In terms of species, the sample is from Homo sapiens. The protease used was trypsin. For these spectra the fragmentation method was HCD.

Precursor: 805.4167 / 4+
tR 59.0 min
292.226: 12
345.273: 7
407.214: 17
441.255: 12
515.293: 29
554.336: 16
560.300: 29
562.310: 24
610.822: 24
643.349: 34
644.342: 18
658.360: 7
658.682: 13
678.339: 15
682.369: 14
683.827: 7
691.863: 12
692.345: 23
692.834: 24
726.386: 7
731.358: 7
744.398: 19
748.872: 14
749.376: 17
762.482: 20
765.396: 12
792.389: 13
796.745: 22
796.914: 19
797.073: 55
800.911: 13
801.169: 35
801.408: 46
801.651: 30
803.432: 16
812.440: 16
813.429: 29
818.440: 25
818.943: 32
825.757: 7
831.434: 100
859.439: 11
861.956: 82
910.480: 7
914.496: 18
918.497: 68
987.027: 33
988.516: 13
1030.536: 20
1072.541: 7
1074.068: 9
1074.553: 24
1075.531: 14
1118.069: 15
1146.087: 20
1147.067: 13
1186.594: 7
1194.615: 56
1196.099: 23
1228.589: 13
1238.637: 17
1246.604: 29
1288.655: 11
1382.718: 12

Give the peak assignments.
y5 731.358, y9 1075.531, y12 +PPL 1382.718, y12 2+ 691.863, y14 2+ +PR 818.440, y15 2+ +S 861.956, y16 2+ +L 918.497, y17 2+ +H 987.027, y17 3+ 658.360, y18 2+ +S 1030.536, y19 2+ +S 1074.068, y21 2+ +GS 1146.087, y22 2+ +P 1194.615, y22 3+ 796.745, y23 3+ +S 825.757, y24 2+ +T 1288.655, y24 3+ 859.439, b5 515.293, b6 +Q 643.349, b7 +T 744.398, b8 +S 831.434, b11 +PGS 1072.541, b13 +SS 1246.604, b15 2+ +HL 748.872, b16 2+ +S 792.389, b7-H2O 726.386, b8-H2O 813.429, b8-H2O 2+ 407.214, b9-H2O 910.480, b13-H2O 1228.589, b14-NH3 2+ 683.827, a8 803.432, precursor-H2O 4+ 800.911, precursor-NH3 4+ 801.169, b15 2+ 13C 749.376, y22 3+ 13C 797.073, y14 2+ 13C 818.943

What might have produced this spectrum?
RASSLQTSPGSSSHLSPRPPLGSSLSPWWR
Chance of being right: 0.99

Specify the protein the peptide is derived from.
Lysine-specific demethylase 2B (KDM2B, Q8NHM5), residues 817 to 846.